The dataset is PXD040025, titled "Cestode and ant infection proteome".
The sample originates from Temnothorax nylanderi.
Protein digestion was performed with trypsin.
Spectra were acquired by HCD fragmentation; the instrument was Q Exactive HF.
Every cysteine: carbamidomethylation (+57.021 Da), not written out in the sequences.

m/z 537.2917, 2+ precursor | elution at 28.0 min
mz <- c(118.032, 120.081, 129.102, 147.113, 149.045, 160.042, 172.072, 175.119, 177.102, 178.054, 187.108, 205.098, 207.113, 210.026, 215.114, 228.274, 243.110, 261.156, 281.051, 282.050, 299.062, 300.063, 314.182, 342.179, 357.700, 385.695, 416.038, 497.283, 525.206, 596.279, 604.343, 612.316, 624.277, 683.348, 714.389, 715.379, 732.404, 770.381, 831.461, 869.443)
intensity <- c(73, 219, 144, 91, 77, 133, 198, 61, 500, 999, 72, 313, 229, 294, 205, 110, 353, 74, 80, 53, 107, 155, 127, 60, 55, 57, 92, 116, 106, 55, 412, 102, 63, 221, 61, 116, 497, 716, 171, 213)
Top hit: GGGAVQGASTIR
Reliability: 90%
Next best: nothing close
Modifications: none
Calculated monoisotopic mass: 1072.5625 Da
Mass error: +5.9 ppm
Residues whose order the peaks leave open: G7-I11
Explained peaks:
| m/z | ion |
|---|---|
| 172.072 | b3 |
| 175.119 | y1 |
| 215.114 | a4 |
| 243.110 | b4 |
| 314.182 | a5 |
| 342.179 | b5 |
| 357.700 | y7-18(2+) |
| 604.343 | y6 |
| 714.389 | y7-18 |
| 715.379 | y7-17 |
| 732.404 | y7 |
| 831.461 | y8 |